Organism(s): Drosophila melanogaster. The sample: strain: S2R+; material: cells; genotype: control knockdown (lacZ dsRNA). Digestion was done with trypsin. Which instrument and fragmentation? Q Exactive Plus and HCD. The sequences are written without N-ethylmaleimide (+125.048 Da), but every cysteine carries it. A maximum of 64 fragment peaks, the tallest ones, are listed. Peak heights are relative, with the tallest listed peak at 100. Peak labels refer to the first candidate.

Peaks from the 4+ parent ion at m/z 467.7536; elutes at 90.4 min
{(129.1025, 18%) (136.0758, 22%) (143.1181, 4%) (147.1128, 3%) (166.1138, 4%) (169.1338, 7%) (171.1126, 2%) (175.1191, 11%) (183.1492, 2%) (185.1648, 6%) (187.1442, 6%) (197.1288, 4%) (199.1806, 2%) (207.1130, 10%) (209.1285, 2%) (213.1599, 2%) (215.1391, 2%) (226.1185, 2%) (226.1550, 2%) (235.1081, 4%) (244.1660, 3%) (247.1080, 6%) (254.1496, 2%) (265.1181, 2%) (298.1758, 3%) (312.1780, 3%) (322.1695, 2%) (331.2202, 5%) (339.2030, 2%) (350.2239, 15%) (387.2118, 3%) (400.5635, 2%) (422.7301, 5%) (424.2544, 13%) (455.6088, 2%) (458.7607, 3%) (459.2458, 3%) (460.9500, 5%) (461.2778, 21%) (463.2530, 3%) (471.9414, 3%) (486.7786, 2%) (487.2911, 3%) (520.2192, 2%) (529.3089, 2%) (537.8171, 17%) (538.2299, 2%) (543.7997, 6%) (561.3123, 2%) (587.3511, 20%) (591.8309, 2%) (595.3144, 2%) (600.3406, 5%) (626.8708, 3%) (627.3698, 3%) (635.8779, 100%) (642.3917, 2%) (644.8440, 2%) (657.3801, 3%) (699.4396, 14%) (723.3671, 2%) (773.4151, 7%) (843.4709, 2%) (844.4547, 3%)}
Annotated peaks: y(1) +R (175.1191) | y(2) +H (312.1780) | y(6) (773.4151) | y(6)²⁺ (387.2118) | y(7) +A (844.4547) | y(7)²⁺ (422.7301) | y(8)²⁺ +K (486.7786) | y(9)²⁺ +N (543.7997) | y(10)²⁺ +L (600.3406) | y(10)³⁺ (400.5635) | y(12)³⁺ +TL (471.9414) | y(10)-NH3²⁺ (591.8309) | b(4)-H2O (538.2299) | b(11)-H2O²⁺ (644.8440) | precursor-H2O⁴⁺ (463.2530) | imm(Y) (136.0758)
Sequences that fit:
  QYYTLLNKAPNHLHR (0.99)
Chemical formula: C85H130N26O22
Theoretical neutral mass: 1866.9853 Da
Cleavages seen: 8 of 14
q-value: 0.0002
Organism: Drosophila melanogaster
Precursor neutral mass: 1866.985 Da